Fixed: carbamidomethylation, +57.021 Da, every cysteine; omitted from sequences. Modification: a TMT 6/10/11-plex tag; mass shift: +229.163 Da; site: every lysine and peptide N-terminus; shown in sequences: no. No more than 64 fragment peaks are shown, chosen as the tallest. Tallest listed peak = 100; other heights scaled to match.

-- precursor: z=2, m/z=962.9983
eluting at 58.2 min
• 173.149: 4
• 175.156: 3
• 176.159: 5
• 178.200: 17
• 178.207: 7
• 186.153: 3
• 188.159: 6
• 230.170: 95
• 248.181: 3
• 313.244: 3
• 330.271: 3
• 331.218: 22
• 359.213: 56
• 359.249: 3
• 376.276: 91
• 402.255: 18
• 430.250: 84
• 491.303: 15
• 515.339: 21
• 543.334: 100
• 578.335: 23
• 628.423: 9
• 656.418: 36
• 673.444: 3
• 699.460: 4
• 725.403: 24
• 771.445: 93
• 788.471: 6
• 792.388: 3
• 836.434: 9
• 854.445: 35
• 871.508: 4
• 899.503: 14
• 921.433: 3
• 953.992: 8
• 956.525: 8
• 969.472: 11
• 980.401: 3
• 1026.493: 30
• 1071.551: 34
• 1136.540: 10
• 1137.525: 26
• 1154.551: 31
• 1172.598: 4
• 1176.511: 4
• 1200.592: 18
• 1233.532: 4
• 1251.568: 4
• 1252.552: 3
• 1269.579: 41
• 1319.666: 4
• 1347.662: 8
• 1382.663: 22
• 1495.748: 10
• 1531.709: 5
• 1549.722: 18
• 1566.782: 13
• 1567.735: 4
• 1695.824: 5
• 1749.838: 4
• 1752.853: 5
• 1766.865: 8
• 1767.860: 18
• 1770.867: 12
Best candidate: EALIDQGDEFSDK
ID confidence: confident, 99%
PTMs: only the fixed ones; Elemental formula: C78[13C]8H135N17[15N]2O30; Intensity explained: 88%; Backbone bonds with an ion: 12 of 12; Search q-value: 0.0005; Protein's organism: Mus musculus; Precursor neutral mass: 1923.982 Da
Matched peaks:
intact tag	230.170
a1	331.218
b1	359.213
y1-NH3	359.249
y1	376.276
a2	402.255
b2	430.250
y2	491.303
a3	515.339
b3	543.334
y3	578.335
a4	628.423
b4	656.418
y4	725.403
b5	771.445
y5-H2O	836.434
y5	854.445
a6	871.508
b6	899.503
precursor-H2O++	953.992
b7	956.525
y6	969.472
y7	1026.493
b8	1071.551
y8-H2O	1136.540
y8-NH3	1137.525
y8	1154.551
a9	1172.598
b9	1200.592
y9-H2O	1251.568
y9-NH3	1252.552
y9	1269.579
a10	1319.666
b10	1347.662
y10	1382.663
y11	1495.748
b12-H2O	1531.709
b12	1549.722
y12	1566.782

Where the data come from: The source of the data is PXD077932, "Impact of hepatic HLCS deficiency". Sample from Mus musculus. Conditions of this sample: run type: fraction series; material: liver; genotype: Hlcs floxed; time: 24 h fasted; tmt mix: eGFP-injected control and iCre-injected Hlcs liver knockout; fraction: 22. Enzyme used for proteolysis: trypsin. For these measurements the instrument was Orbitrap Fusion Lumos and fragmentation was done by HCD.